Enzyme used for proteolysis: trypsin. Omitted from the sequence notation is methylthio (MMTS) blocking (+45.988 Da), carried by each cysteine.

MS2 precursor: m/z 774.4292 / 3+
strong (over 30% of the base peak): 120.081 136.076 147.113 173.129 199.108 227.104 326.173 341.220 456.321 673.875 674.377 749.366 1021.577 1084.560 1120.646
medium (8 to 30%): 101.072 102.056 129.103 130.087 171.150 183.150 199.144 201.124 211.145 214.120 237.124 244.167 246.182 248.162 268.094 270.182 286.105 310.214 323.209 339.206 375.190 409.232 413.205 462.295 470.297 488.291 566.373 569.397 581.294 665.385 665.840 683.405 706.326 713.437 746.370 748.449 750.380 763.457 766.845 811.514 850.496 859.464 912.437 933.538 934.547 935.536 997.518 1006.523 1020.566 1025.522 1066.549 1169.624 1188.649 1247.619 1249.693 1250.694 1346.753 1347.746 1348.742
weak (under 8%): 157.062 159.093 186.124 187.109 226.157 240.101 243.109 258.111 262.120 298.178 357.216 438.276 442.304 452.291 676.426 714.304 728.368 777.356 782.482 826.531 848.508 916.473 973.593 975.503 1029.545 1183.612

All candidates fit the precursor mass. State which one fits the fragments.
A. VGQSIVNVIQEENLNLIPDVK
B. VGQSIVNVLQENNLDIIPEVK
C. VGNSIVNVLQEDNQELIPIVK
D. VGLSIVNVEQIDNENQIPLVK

Option D. b and y ions matched to peaks: 2 for A, 2 for B, 6 for C and 11 for D.

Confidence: firm, 99%
Fragment ions:
* 147.113 = y1+ +K
* 246.182 = y2+ +V
* 456.321 = y4+ +PL
* 569.397 = y5+ +I
* 811.514 = y7+ +NQ
* 1169.624 = y10+ +DNE
* 270.182 = b3+ +VGL
* 357.216 = b4+ +S
* 470.297 = b5+ +I
* 683.405 = b7+ +VN
* 782.482 = b8+ +V
* 130.087 = y1-NH3+
* 339.206 = b4-H2O+
* 452.291 = b5-H2O+
* 1021.577 = b10-H2O+
* 1249.693 = b12-H2O+
* 129.103 = a2+
* 442.304 = a5+
* 310.214 = internal PLV
* 101.072 = immonium Q
* 102.056 = immonium E
* 1250.694 = b12-H2O+ isotope